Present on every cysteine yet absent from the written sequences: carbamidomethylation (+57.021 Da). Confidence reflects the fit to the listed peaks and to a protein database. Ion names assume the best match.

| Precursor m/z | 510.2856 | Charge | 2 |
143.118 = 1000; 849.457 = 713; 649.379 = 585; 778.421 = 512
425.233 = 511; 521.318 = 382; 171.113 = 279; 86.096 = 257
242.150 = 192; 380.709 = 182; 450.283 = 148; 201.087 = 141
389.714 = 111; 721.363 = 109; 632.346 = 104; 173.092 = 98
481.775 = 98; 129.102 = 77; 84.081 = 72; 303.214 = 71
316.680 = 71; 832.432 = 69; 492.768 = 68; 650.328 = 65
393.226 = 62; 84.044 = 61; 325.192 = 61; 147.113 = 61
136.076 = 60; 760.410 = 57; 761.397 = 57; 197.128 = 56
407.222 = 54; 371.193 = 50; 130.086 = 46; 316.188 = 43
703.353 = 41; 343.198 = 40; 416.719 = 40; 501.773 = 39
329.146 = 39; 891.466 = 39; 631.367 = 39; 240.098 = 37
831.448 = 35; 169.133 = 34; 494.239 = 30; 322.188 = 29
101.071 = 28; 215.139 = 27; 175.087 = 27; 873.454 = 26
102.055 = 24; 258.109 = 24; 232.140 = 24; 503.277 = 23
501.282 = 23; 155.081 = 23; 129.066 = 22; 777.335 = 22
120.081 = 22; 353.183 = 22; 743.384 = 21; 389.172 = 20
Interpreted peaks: 84.044 imm. E-H2O | 84.081 imm. K-NH3 | 86.096 imm. L/I | 101.071 imm. Q | 102.055 imm. E | 120.081 imm. F | 129.102 y1-H2O | 130.086 y1-NH3 | 143.118 a2 | 147.113 y1 | 171.113 b2 | 173.092 int AE-CO | 201.087 int AE | 240.098 int EQ-H2O | 242.150 b3 | 258.109 int EQ | 303.214 y2 | 316.680 y5-NH3^2 | 325.192 y5^2 | 329.146 int AEQ | 343.198 a4 | 353.183 b4-H2O | 371.193 b4 | 380.709 y6-H2O^2 | 389.714 y6^2 | 416.719 y7-NH3^2 | 425.233 y7^2 | 450.283 y3 | 481.775 y8^2 | 501.282 precursor-H2O^2 | 501.773 precursor-NH3^2 | 521.318 y4 | 632.346 y5-NH3 | 649.379 y5 | 760.410 y6-H2O | 761.397 y6-NH3 | 778.421 y6 | 831.448 y7-H2O | 832.432 y7-NH3 | 849.457 y7 | 873.454 b8
Peptide candidates:
1. GLAEQAFRK: 0.99
Modifications: none; Elemental formula: C45H74N14O13; Mass error: +0.7 ppm; Explained intensity: 87%; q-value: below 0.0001

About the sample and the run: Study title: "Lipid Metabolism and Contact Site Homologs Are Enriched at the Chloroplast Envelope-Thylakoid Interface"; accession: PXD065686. The sample under study is from Lathyrus oleraceus. Sample details: material: chloroplast membrane fraction; extract: sucrose gradient membrane fraction, in-gel tryptic digest. Proteolysis was carried out with trypsin. Tandem mass spectra were obtained on Orbitrap Eclipse.